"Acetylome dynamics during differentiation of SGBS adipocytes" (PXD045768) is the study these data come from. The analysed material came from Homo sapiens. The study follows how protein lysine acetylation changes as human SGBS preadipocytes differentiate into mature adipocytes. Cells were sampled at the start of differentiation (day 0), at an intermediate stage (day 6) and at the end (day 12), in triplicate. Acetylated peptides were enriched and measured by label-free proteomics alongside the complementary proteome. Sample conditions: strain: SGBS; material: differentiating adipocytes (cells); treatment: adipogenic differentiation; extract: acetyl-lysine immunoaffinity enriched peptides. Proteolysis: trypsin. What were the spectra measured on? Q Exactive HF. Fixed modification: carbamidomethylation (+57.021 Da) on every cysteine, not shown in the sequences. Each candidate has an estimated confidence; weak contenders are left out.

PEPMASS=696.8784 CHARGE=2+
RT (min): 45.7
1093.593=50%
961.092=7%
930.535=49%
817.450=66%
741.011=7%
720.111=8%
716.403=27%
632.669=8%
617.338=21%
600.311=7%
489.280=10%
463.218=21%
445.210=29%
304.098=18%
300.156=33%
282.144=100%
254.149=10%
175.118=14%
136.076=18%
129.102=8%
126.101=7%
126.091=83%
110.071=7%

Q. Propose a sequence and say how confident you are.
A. {"EK(ac)YLTVQNTVR": 0.90, "(ac)-EKYLTVQNTVR": 0.10}
The site of the modification is ambiguous.

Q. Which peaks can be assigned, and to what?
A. 126.091 (imm K(ac)-NH3) | 136.076 (imm Y) | 175.118 (y1) | 282.144 (b2-H2O) | 300.156 (b2) | 445.210 (b3-H2O) | 463.218 (b3) | 489.280 (y4) | 600.311 (y5-NH3) | 617.338 (y5) | 716.403 (y6) | 817.450 (y7) | 930.535 (y8) | 1093.593 (y9)

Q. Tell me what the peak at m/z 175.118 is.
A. mz=175.118; ion=y1; description=the last residue (R), charge 1+

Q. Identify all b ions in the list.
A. b2 and b3.

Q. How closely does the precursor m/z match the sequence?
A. m/z calculated: 696.8777. Resulting error: +1.0 ppm.

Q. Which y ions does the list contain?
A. y1, y4, y5, y6, y7, y8 and y9.